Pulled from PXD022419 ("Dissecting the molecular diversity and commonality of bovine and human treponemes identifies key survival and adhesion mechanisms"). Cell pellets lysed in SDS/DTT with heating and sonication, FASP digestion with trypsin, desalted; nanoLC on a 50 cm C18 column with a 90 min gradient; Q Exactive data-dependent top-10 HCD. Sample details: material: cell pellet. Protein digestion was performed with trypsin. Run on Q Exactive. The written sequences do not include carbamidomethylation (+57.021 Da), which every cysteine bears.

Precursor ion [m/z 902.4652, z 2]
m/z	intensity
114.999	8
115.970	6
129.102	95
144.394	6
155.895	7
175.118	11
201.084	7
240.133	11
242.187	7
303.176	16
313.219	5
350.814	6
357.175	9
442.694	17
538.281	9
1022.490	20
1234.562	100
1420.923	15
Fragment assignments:
175.118 y(1)
303.176 y(3)
1022.490 y(9)
1234.562 y(11)
242.187 b(2)
313.219 b(3)
Sequence: IKAEKPDQTFVEDAGR
Posterior probability: 90%
Other candidates: none found
PTMs: none
Chemical formula: C78H126N22O27
Monoisotopic mass: 1802.9163 Da
Precursor mass error: -0.2 ppm
Backbone bonds with an ion: 6 of 15
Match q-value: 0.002
Source protein: Carbamate kinase (HMPREF9195_01152, A0AA87TGI9)
Residues: 142-157
Order taken from the database: I1-K2, E4-K5, P6-D7, Q8-D13, A14-G15